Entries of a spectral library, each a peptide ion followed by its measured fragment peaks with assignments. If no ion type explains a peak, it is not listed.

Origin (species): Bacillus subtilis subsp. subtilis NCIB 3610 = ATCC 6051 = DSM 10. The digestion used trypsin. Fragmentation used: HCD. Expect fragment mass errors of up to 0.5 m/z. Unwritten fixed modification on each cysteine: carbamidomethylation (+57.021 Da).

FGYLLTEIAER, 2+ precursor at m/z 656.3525
205.10 14 b2+
304.16 5 y2+
340.11 7 a3+
357.12 10 y3-H2O+
358.09 14 y3-NH3+
368.14 62 b3+
369.21 9 b3+ isotope
375.27 13 y3+
453.18 20 a4+
481.16 13 b4+
488.22 23 y4+
489.27 6 y4+ isotope
594.27 5 b5+
599.25 6 y5-H2O+
617.25 28 y5+
718.28 100 y6+
719.36 24 y6+ isotope
813.34 8 y7-H2O+
831.35 100 y7+
832.45 31 y7+ isotope
944.41 47 y8+
945.48 18 y8+ isotope
1107.45 9 y9+
1108.61 6 y9+ isotope
1164.60 11 y10+
1165.54 7 y10+ isotope
Assignment confidence: 0.99